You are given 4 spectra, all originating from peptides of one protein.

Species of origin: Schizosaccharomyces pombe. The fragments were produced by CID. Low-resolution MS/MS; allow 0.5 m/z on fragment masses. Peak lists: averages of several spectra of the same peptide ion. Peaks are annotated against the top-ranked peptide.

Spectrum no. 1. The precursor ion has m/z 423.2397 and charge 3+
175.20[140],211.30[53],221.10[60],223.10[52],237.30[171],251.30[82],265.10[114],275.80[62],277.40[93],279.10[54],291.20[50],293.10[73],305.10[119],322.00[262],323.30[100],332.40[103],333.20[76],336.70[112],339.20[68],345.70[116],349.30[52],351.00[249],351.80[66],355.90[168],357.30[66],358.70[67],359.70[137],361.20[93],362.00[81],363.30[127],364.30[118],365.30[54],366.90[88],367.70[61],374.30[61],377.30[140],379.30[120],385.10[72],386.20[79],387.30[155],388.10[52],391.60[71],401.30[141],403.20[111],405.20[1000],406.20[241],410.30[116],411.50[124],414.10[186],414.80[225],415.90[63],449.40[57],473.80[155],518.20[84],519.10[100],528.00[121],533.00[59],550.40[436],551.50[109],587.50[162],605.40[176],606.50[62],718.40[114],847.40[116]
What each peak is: 175.20 [y1], 211.30 [y3(2+)], 550.40 [y4], 275.80 [y4(2+)], 332.40 [y5(2+)], 449.40 [y7(2+)], 518.20 [b4], 605.40 [b5], 718.40 [b6], 359.70 [b6(2+)], 847.40 [b7], 473.80 [b8(2+)], 351.00 [b6-H2O(2+)], 551.50 [y4 isotope], 606.50 [b5 isotope]
Putative peptide: KLEFSLEVFR
How sure: confident

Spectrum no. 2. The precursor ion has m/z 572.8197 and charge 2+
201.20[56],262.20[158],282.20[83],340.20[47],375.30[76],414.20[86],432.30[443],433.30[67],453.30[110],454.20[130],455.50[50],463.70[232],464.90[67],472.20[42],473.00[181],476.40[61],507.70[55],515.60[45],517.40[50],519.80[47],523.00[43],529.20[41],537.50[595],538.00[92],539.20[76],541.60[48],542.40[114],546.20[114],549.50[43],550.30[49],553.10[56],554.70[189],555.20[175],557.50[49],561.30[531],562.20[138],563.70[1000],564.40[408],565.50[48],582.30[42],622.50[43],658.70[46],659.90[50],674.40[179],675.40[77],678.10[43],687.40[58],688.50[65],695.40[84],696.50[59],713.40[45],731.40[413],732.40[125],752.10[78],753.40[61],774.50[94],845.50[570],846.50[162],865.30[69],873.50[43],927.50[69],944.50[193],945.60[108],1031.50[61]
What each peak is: 262.20 [y2], 375.30 [y3], 432.30 [y4], 561.30 [y5], 674.40 [y6], 731.40 [y7], 845.50 [y8], 944.50 [y9], 473.00 [y9(2+)], 1031.50 [y10], 201.20 [b2], 414.20 [b4], 927.50 [y9-NH3], 282.20 [b3-H2O], 453.30 [b5-H2O], 454.20 [b5-NH3], 695.40 [b7-H2O], 753.40 [b8-NH3], 563.70 [p-H2O(2+)], 433.30 [y4 isotope], 562.20 [y5 isotope], 675.40 [y6 isotope], 732.40 [y7 isotope], 846.50 [y8 isotope], 945.60 [y9 isotope]
Putative peptide: LSVNGLEGLSR
How sure: confident

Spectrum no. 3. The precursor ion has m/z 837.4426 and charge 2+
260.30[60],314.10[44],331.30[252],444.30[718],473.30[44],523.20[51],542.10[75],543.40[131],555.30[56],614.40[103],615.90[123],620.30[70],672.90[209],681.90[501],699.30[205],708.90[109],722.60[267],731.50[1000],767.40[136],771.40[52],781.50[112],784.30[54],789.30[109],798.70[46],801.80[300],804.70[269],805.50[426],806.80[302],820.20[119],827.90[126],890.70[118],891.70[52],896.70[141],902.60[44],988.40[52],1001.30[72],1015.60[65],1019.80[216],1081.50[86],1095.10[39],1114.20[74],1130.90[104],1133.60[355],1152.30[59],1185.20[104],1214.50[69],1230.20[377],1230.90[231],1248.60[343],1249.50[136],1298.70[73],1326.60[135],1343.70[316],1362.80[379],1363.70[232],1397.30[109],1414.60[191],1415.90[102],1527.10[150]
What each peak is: 260.30 [y2], 331.30 [y3], 444.30 [y4], 543.40 [y5], 614.40 [y6], 890.70 [y8], 1019.80 [y9], 1133.60 [y10], 1248.60 [y11], 1362.80 [y12], 681.90 [y12(2+)], 731.50 [y13(2+)], 784.30 [b7], 1343.70 [b12], 1414.60 [b13], 314.10 [y3-NH3], 672.90 [y12-H2O(2+)], 722.60 [y13-H2O(2+)], 523.20 [b5-H2O], 767.40 [b7-NH3], 1326.60 [b12-NH3], 891.70 [y8 isotope], 1249.50 [y11 isotope], 1363.70 [y12 isotope]
Putative peptide: IVVNDNEEM(+15.99)AVLALK
How sure: confident

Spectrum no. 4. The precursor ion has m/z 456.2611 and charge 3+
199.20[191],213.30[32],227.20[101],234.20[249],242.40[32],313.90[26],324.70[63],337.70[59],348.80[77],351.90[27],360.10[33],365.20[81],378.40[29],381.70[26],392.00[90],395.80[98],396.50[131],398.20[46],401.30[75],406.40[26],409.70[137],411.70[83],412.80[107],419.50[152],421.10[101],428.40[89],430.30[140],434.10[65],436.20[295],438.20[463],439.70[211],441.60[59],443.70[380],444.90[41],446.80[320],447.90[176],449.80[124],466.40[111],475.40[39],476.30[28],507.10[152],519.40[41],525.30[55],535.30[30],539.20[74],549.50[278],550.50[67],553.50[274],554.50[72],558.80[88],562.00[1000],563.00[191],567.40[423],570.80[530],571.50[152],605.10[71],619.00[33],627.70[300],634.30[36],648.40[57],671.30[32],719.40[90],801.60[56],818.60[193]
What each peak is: 234.20 [y2], 436.20 [y4], 549.50 [y5], 648.40 [y6], 324.70 [y6(2+)], 438.20 [y8(2+)], 507.10 [y9(2+)], 570.80 [y10(2+)], 627.70 [y11(2+)], 227.20 [b2], 719.40 [b6], 818.60 [b7], 409.70 [b7(2+)], 466.40 [b8(2+)], 567.40 [b10(2+)], 562.00 [y10-H2O(2+)], 475.40 [b4-NH3], 199.20 [a2], 550.50 [y5 isotope]
Putative peptide: LLQHLNVLSDSK
How sure: confident

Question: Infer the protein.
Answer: SAGA complex/NuA4 acetyltransferase complex subunit Tra1 (tra1, Q9HFE8).